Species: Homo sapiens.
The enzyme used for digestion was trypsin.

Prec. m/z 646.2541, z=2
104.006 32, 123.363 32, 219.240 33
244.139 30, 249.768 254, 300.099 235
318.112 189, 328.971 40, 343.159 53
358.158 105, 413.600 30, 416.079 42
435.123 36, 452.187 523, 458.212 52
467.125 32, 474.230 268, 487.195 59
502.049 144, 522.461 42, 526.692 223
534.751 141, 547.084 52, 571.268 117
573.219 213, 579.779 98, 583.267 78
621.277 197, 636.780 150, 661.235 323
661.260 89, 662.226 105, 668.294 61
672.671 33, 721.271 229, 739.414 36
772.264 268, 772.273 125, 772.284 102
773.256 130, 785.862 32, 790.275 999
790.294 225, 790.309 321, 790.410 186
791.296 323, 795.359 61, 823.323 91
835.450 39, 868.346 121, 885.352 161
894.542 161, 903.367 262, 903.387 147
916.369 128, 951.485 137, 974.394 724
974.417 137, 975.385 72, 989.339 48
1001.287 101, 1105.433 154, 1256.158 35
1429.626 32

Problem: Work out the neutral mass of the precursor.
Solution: The m/z less the proton mass (1.00728), all multiplied by 2, is 1290.494 Da.

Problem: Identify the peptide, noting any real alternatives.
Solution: EGMALEDY(ph)QR
ID confidence: 0.99

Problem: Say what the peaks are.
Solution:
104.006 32 ?, 123.363 32 ?, 219.240 33 ?
244.139 30 ?, 249.768 254 ?, 300.099 235 b3-18
318.112 189 b3, 328.971 40 ?, 343.159 53 ?
358.158 105 internal LED, 413.600 30 ?, 416.079 42 ?
435.123 36 ?, 452.187 523 y6(2+), 458.212 52 ?
467.125 32 ?, 474.230 268 ?, 487.195 59 ?
502.049 144 ?, 522.461 42 ?, 526.692 223 ?
534.751 141 ?, 547.084 52 ?, 571.268 117 ?
573.219 213 y9-17(2+), 579.779 98 ?, 583.267 78 ?
621.277 197 ?, 636.780 150 ?, 661.235 323 y4
661.260 89 ?, 662.226 105 ?, 668.294 61 ?
672.671 33 ?, 721.271 229 ?, 739.414 36 ?
772.264 268 y5-18, 772.273 125 ?, 772.284 102 ?
773.256 130 y5-17, 785.862 32 ?, 790.275 999 y5
790.294 225 ?, 790.309 321 ?, 790.410 186 ?
791.296 323 ?, 795.359 61 ?, 823.323 91 ?
835.450 39 ?, 868.346 121 ?, 885.352 161 y6-18
894.542 161 ?, 903.367 262 y6, 903.387 147 ?
916.369 128 ?, 951.485 137 ?, 974.394 724 y7
974.417 137 ?, 975.385 72 ?, 989.339 48 b8
1001.287 101 ?, 1105.433 154 y8, 1256.158 35 ?
1429.626 32 ?

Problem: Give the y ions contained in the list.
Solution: y4, y5, y6, y7 and y8.